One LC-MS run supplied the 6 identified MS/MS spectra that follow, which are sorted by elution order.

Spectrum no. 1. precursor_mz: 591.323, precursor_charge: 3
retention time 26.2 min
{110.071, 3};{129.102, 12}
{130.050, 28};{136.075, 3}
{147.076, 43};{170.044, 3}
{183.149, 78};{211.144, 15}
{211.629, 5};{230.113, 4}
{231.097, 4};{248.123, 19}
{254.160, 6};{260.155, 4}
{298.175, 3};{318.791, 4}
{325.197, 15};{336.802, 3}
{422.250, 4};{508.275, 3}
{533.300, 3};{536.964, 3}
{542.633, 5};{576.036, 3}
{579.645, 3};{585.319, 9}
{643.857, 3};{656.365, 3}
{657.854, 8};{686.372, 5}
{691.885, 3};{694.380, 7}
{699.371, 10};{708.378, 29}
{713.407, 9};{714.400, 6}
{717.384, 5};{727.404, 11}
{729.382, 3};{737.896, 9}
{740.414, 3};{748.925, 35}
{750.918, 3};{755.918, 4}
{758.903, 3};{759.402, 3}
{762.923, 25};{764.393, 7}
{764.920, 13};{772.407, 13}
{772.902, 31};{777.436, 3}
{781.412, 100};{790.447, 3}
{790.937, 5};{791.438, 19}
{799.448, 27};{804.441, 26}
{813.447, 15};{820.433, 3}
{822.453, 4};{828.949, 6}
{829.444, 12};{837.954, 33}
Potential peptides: {"PISGGGYRARPAKAAATQ": "99%"}
Precursor neutral mass: 1770.947 Da
Interpreted peaks:
{110.071, 3} = unassigned;{129.102, 12} = unassigned
{130.050, 28} = y1-17;{136.075, 3} = Y immonium
{147.076, 43} = y1;{170.044, 3} = unassigned
{183.149, 78} = a2;{211.144, 15} = b2
{211.629, 5} = unassigned;{230.113, 4} = y2-18
{231.097, 4} = y2-17;{248.123, 19} = y2
{254.160, 6} = internal RP;{260.155, 4} = unassigned
{298.175, 3} = b3;{318.791, 4} = unassigned
{325.197, 15} = internal ARP;{336.802, 3} = unassigned
{422.250, 4} = unassigned;{508.275, 3} = b10^2+
{533.300, 3} = unassigned;{536.964, 3} = unassigned
{542.633, 5} = unassigned;{576.036, 3} = unassigned
{579.645, 3} = unassigned;{585.319, 9} = precursor-18^3+
{643.857, 3} = y12-17^2+;{656.365, 3} = b13^2+
{657.854, 8} = unassigned;{686.372, 5} = unassigned
{691.885, 3} = b14^2+;{694.380, 7} = unassigned
{699.371, 10} = unassigned;{708.378, 29} = unassigned
{713.407, 9} = unassigned;{714.400, 6} = unassigned
{717.384, 5} = unassigned;{727.404, 11} = b15^2+
{729.382, 3} = y15-17^2+;{737.896, 9} = y15^2+
{740.414, 3} = unassigned;{748.925, 35} = unassigned
{750.918, 3} = unassigned;{755.918, 4} = unassigned
{758.903, 3} = unassigned;{759.402, 3} = unassigned
{762.923, 25} = b16^2+;{764.393, 7} = unassigned
{764.920, 13} = unassigned;{772.407, 13} = y16-18^2+
{772.902, 31} = y16-17^2+;{777.436, 3} = unassigned
{781.412, 100} = y16^2+;{790.447, 3} = unassigned
{790.937, 5} = unassigned;{791.438, 19} = unassigned
{799.448, 27} = unassigned;{804.441, 26} = b17-18^2+
{813.447, 15} = b17^2+;{820.433, 3} = unassigned
{822.453, 4} = unassigned;{828.949, 6} = y17-18^2+
{829.444, 12} = y17-17^2+;{837.954, 33} = y17^2+

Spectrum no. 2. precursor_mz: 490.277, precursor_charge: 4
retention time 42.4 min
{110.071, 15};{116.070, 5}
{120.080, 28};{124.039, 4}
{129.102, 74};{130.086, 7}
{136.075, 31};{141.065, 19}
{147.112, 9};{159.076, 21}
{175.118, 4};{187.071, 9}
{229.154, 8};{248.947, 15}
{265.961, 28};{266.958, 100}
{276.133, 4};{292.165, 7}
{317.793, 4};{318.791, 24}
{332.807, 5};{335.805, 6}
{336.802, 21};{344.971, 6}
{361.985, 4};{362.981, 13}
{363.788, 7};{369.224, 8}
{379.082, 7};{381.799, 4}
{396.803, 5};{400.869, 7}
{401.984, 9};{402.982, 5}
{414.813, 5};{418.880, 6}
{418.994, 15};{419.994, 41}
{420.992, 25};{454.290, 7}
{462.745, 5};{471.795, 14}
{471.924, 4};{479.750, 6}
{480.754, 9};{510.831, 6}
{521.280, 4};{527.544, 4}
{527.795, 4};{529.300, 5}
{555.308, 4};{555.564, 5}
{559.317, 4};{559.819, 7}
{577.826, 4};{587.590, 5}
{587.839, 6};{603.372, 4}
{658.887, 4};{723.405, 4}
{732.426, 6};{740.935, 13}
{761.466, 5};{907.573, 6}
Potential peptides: {"GEYKFQNALLVRYTKK": "90%"}
Precursor neutral mass: 1957.079 Da
Interpreted peaks:
{110.071, 15} = unassigned;{116.070, 5} = unassigned
{120.080, 28} = F immonium;{124.039, 4} = unassigned
{129.102, 74} = y1-18;{130.086, 7} = y1-17
{136.075, 31} = Y immonium;{141.065, 19} = unassigned
{147.112, 9} = y1;{159.076, 21} = a2
{175.118, 4} = unassigned;{187.071, 9} = b2
{229.154, 8} = unassigned;{248.947, 15} = unassigned
{265.961, 28} = unassigned;{266.958, 100} = unassigned
{276.133, 4} = unassigned;{292.165, 7} = unassigned
{317.793, 4} = unassigned;{318.791, 24} = unassigned
{332.807, 5} = unassigned;{335.805, 6} = unassigned
{336.802, 21} = unassigned;{344.971, 6} = unassigned
{361.985, 4} = unassigned;{362.981, 13} = unassigned
{363.788, 7} = unassigned;{369.224, 8} = unassigned
{379.082, 7} = unassigned;{381.799, 4} = unassigned
{396.803, 5} = unassigned;{400.869, 7} = unassigned
{401.984, 9} = unassigned;{402.982, 5} = unassigned
{414.813, 5} = unassigned;{418.880, 6} = unassigned
{418.994, 15} = unassigned;{419.994, 41} = unassigned
{420.992, 25} = unassigned;{454.290, 7} = y7^2+
{462.745, 5} = unassigned;{471.795, 14} = unassigned
{471.924, 4} = unassigned;{479.750, 6} = unassigned
{480.754, 9} = unassigned;{510.831, 6} = y8^2+
{521.280, 4} = unassigned;{527.544, 4} = unassigned
{527.795, 4} = unassigned;{529.300, 5} = unassigned
{555.308, 4} = unassigned;{555.564, 5} = unassigned
{559.317, 4} = unassigned;{559.819, 7} = unassigned
{577.826, 4} = unassigned;{587.590, 5} = unassigned
{587.839, 6} = unassigned;{603.372, 4} = y10^2+
{658.887, 4} = y11-17^2+;{723.405, 4} = unassigned
{732.426, 6} = y12-17^2+;{740.935, 13} = y12^2+
{761.466, 5} = unassigned;{907.573, 6} = y7

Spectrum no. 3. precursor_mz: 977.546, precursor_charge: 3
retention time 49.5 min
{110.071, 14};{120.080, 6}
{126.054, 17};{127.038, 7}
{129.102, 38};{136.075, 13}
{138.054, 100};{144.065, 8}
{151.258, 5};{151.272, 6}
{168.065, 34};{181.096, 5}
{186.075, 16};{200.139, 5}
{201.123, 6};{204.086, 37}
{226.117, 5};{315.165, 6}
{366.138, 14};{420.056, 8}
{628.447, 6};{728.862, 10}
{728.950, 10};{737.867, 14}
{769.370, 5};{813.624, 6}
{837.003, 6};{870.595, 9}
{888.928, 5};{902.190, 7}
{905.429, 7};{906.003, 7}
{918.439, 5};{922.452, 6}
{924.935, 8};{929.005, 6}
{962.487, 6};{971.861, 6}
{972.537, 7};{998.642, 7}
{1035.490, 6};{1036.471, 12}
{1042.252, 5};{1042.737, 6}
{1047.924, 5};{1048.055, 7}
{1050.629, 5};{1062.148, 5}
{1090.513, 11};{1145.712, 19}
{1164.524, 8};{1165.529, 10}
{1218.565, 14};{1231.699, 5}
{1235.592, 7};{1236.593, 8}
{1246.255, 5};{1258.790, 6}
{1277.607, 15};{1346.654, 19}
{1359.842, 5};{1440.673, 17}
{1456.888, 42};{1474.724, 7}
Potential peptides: {"(+42.01)-ADIQTERAYQKQPTIFQNKKRVLL": "90%"}
Precursor neutral mass: 2929.616 Da
Interpreted peaks:
{110.071, 14} = unassigned;{120.080, 6} = F immonium
{126.054, 17} = unassigned;{127.038, 7} = unassigned
{129.102, 38} = unassigned;{136.075, 13} = Y immonium
{138.054, 100} = unassigned;{144.065, 8} = unassigned
{151.258, 5} = unassigned;{151.272, 6} = unassigned
{168.065, 34} = unassigned;{181.096, 5} = unassigned
{186.075, 16} = unassigned;{200.139, 5} = unassigned
{201.123, 6} = unassigned;{204.086, 37} = unassigned
{226.117, 5} = unassigned;{315.165, 6} = unassigned
{366.138, 14} = unassigned;{420.056, 8} = unassigned
{628.447, 6} = y5;{728.862, 10} = b12-18^2+
{728.950, 10} = y12^2+;{737.867, 14} = b12^2+
{769.370, 5} = unassigned;{813.624, 6} = unassigned
{837.003, 6} = unassigned;{870.595, 9} = y7
{888.928, 5} = unassigned;{902.190, 7} = unassigned
{905.429, 7} = unassigned;{906.003, 7} = unassigned
{918.439, 5} = unassigned;{922.452, 6} = unassigned
{924.935, 8} = unassigned;{929.005, 6} = unassigned
{962.487, 6} = unassigned;{971.861, 6} = precursor-17^3+
{972.537, 7} = unassigned;{998.642, 7} = y8
{1035.490, 6} = unassigned;{1036.471, 12} = unassigned
{1042.252, 5} = unassigned;{1042.737, 6} = unassigned
{1047.924, 5} = unassigned;{1048.055, 7} = unassigned
{1050.629, 5} = unassigned;{1062.148, 5} = unassigned
{1090.513, 11} = b9;{1145.712, 19} = y9
{1164.524, 8} = unassigned;{1165.529, 10} = unassigned
{1218.565, 14} = b10;{1231.699, 5} = unassigned
{1235.592, 7} = unassigned;{1236.593, 8} = unassigned
{1246.255, 5} = unassigned;{1258.790, 6} = y10
{1277.607, 15} = unassigned;{1346.654, 19} = b11
{1359.842, 5} = y11;{1440.673, 17} = unassigned
{1456.888, 42} = y12;{1474.724, 7} = b12

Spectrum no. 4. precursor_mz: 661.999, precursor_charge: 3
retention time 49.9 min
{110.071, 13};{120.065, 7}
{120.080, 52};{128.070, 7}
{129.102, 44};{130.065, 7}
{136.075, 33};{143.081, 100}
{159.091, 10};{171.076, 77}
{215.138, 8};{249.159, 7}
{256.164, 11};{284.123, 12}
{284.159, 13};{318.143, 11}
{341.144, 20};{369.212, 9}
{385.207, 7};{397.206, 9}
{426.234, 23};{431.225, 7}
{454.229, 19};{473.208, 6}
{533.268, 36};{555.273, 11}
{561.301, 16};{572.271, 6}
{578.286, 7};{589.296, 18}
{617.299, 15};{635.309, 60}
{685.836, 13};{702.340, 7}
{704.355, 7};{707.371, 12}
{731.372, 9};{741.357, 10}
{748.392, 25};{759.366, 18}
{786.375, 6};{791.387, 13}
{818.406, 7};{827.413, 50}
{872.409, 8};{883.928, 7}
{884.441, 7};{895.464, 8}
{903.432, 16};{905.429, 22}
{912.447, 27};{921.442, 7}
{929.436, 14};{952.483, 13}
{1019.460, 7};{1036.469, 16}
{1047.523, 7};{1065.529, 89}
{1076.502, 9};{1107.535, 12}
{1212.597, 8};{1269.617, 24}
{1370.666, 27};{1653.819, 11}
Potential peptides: {"SKNTLYLQMNSLRAEDT": "90%"}
Precursor neutral mass: 1982.975 Da
Interpreted peaks:
{110.071, 13} = unassigned;{120.065, 7} = y1
{120.080, 52} = unassigned;{128.070, 7} = unassigned
{129.102, 44} = unassigned;{130.065, 7} = unassigned
{136.075, 33} = Y immonium;{143.081, 100} = unassigned
{159.091, 10} = unassigned;{171.076, 77} = unassigned
{215.138, 8} = unassigned;{249.159, 7} = unassigned
{256.164, 11} = unassigned;{284.123, 12} = unassigned
{284.159, 13} = unassigned;{318.143, 11} = unassigned
{341.144, 20} = unassigned;{369.212, 9} = unassigned
{385.207, 7} = unassigned;{397.206, 9} = unassigned
{426.234, 23} = unassigned;{431.225, 7} = b4
{454.229, 19} = unassigned;{473.208, 6} = unassigned
{533.268, 36} = unassigned;{555.273, 11} = unassigned
{561.301, 16} = unassigned;{572.271, 6} = unassigned
{578.286, 7} = unassigned;{589.296, 18} = unassigned
{617.299, 15} = unassigned;{635.309, 60} = unassigned
{685.836, 13} = unassigned;{702.340, 7} = unassigned
{704.355, 7} = y6;{707.371, 12} = b6
{731.372, 9} = unassigned;{741.357, 10} = unassigned
{748.392, 25} = unassigned;{759.366, 18} = unassigned
{786.375, 6} = unassigned;{791.387, 13} = y7
{818.406, 7} = unassigned;{827.413, 50} = unassigned
{872.409, 8} = unassigned;{883.928, 7} = unassigned
{884.441, 7} = unassigned;{895.464, 8} = unassigned
{903.432, 16} = unassigned;{905.429, 22} = y8
{912.447, 27} = unassigned;{921.442, 7} = unassigned
{929.436, 14} = unassigned;{952.483, 13} = unassigned
{1019.460, 7} = unassigned;{1036.469, 16} = y9
{1047.523, 7} = unassigned;{1065.529, 89} = unassigned
{1076.502, 9} = unassigned;{1107.535, 12} = unassigned
{1212.597, 8} = unassigned;{1269.617, 24} = unassigned
{1370.666, 27} = unassigned;{1653.819, 11} = unassigned

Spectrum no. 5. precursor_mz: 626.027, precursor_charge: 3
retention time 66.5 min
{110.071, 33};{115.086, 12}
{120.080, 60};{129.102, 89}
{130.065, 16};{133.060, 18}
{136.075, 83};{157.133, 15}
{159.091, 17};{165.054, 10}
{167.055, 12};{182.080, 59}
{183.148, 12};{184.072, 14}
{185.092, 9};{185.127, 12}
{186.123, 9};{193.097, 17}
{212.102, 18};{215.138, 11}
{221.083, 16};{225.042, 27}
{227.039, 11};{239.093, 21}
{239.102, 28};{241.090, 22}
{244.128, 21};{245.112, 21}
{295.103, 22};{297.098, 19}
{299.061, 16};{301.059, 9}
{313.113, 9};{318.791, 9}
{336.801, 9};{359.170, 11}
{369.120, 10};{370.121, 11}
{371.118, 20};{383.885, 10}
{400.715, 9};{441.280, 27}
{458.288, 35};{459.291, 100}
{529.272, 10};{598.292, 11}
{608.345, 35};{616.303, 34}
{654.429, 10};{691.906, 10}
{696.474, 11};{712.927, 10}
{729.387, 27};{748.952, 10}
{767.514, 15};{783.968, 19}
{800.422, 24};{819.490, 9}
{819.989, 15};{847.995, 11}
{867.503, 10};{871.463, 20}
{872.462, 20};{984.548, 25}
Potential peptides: {"ERSGVSLAALKKALAAAGY": "99%"}
Precursor neutral mass: 1875.059 Da
Interpreted peaks:
{110.071, 33} = unassigned;{115.086, 12} = unassigned
{120.080, 60} = unassigned;{129.102, 89} = unassigned
{130.065, 16} = unassigned;{133.060, 18} = unassigned
{136.075, 83} = Y immonium;{157.133, 15} = unassigned
{159.091, 17} = unassigned;{165.054, 10} = unassigned
{167.055, 12} = unassigned;{182.080, 59} = y1
{183.148, 12} = unassigned;{184.072, 14} = unassigned
{185.092, 9} = unassigned;{185.127, 12} = unassigned
{186.123, 9} = unassigned;{193.097, 17} = unassigned
{212.102, 18} = unassigned;{215.138, 11} = unassigned
{221.083, 16} = unassigned;{225.042, 27} = unassigned
{227.039, 11} = unassigned;{239.093, 21} = unassigned
{239.102, 28} = y2;{241.090, 22} = unassigned
{244.128, 21} = internal SGV;{245.112, 21} = unassigned
{295.103, 22} = unassigned;{297.098, 19} = unassigned
{299.061, 16} = unassigned;{301.059, 9} = unassigned
{313.113, 9} = unassigned;{318.791, 9} = unassigned
{336.801, 9} = unassigned;{359.170, 11} = unassigned
{369.120, 10} = unassigned;{370.121, 11} = unassigned
{371.118, 20} = unassigned;{383.885, 10} = unassigned
{400.715, 9} = b8^2+;{441.280, 27} = unassigned
{458.288, 35} = unassigned;{459.291, 100} = unassigned
{529.272, 10} = b5;{598.292, 11} = b6-18
{608.345, 35} = unassigned;{616.303, 34} = b6
{654.429, 10} = unassigned;{691.906, 10} = unassigned
{696.474, 11} = unassigned;{712.927, 10} = b14^2+
{729.387, 27} = b7;{748.952, 10} = unassigned
{767.514, 15} = unassigned;{783.968, 19} = b16^2+
{800.422, 24} = b8;{819.490, 9} = b17^2+
{819.989, 15} = b17^2+ iso1;{847.995, 11} = b18^2+
{867.503, 10} = unassigned;{871.463, 20} = b9
{872.462, 20} = b9 iso1;{984.548, 25} = b10

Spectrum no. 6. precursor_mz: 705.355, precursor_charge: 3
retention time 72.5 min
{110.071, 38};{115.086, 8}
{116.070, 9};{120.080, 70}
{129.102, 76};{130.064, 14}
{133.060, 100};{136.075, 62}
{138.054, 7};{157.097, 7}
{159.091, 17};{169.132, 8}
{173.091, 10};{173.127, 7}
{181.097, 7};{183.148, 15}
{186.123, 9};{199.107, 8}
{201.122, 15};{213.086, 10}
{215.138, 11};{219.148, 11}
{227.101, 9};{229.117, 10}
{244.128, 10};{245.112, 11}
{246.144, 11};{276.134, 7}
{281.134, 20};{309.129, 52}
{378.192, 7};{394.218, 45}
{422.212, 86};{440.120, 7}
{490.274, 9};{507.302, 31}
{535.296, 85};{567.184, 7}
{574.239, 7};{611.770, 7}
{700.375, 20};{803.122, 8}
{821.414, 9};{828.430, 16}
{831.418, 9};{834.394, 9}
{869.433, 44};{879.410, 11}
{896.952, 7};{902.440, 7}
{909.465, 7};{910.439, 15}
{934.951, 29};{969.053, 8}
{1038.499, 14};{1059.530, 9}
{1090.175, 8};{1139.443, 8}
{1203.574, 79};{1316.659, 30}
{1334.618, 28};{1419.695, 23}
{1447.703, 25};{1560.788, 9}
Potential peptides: {"GGGHILPYDQPLRAFDMIN": "90%"}
Precursor neutral mass: 2113.043 Da
Interpreted peaks:
{110.071, 38} = H immonium;{115.086, 8} = unassigned
{116.070, 9} = unassigned;{120.080, 70} = F immonium
{129.102, 76} = unassigned;{130.064, 14} = unassigned
{133.060, 100} = y1;{136.075, 62} = Y immonium
{138.054, 7} = unassigned;{157.097, 7} = unassigned
{159.091, 17} = unassigned;{169.132, 8} = unassigned
{173.091, 10} = unassigned;{173.127, 7} = unassigned
{181.097, 7} = unassigned;{183.148, 15} = unassigned
{186.123, 9} = unassigned;{199.107, 8} = unassigned
{201.122, 15} = unassigned;{213.086, 10} = unassigned
{215.138, 11} = unassigned;{219.148, 11} = unassigned
{227.101, 9} = unassigned;{229.117, 10} = y2-17
{244.128, 10} = unassigned;{245.112, 11} = unassigned
{246.144, 11} = y2;{276.134, 7} = unassigned
{281.134, 20} = a4;{309.129, 52} = b4
{378.192, 7} = unassigned;{394.218, 45} = a5
{422.212, 86} = b5;{440.120, 7} = unassigned
{490.274, 9} = unassigned;{507.302, 31} = a6
{535.296, 85} = b6;{567.184, 7} = unassigned
{574.239, 7} = unassigned;{611.770, 7} = unassigned
{700.375, 20} = internal PLRAFD;{803.122, 8} = unassigned
{821.414, 9} = unassigned;{828.430, 16} = unassigned
{831.418, 9} = unassigned;{834.394, 9} = unassigned
{869.433, 44} = b16^2+;{879.410, 11} = unassigned
{896.952, 7} = unassigned;{902.440, 7} = unassigned
{909.465, 7} = unassigned;{910.439, 15} = b9
{934.951, 29} = b17^2+;{969.053, 8} = unassigned
{1038.499, 14} = b10;{1059.530, 9} = y9-17
{1090.175, 8} = unassigned;{1139.443, 8} = unassigned
{1203.574, 79} = unassigned;{1316.659, 30} = unassigned
{1334.618, 28} = unassigned;{1419.695, 23} = unassigned
{1447.703, 25} = unassigned;{1560.788, 9} = unassigned

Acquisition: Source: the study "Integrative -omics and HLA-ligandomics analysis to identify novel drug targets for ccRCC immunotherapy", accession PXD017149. Sample from Homo sapiens. Protease treatment was omitted before the peptides were measured. Acquired on LTQ Orbitrap with HCD.